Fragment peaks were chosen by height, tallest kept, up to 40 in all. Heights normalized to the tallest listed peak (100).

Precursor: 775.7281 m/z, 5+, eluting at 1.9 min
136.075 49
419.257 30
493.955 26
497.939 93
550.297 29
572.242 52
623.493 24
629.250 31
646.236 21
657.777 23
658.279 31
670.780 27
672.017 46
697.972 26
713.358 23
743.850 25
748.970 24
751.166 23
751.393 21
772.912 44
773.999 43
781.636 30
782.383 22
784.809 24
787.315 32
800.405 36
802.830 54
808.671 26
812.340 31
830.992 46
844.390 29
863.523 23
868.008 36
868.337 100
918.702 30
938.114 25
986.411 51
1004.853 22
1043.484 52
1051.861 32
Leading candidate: (+304.21)-NMYSGGENVQMN(+0.98)GDTPHDGGHGGGGHGDC(+57.02)EELQR
Reliability: 35%
Precursor neutral mass: 3873.604 Da
Peak labels: 136.075 (imm Y); 419.257 (b(1)); 550.297 (b(2)); 572.242 (y(9)²⁺); 657.777 (y(12)²⁺); 658.279 (y(12)²⁺ isotope); 713.358 (b(3)); 748.970 (y(22)³⁺); 782.383 (b(4)-H2O); 787.315 (y(23)³⁺); 800.405 (b(4)); 802.830 (y(16)-H2O²⁺); 830.992 (y(24)³⁺); 986.411 (y(19)²⁺); 1043.484 (b(7))

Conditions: The origin of the sample is Homo sapiens. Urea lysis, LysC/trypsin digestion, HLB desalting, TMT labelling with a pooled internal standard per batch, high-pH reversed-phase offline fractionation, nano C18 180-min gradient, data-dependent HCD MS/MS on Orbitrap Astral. Conditions of this sample: run type: fraction series; material: spinal cord tissue; extract: high-pH reversed-phase peptide fraction; fraction: 23. Enzymatic digestion was performed using trypsin. Instrument = Orbitrap Astral; fragmentation = HCD.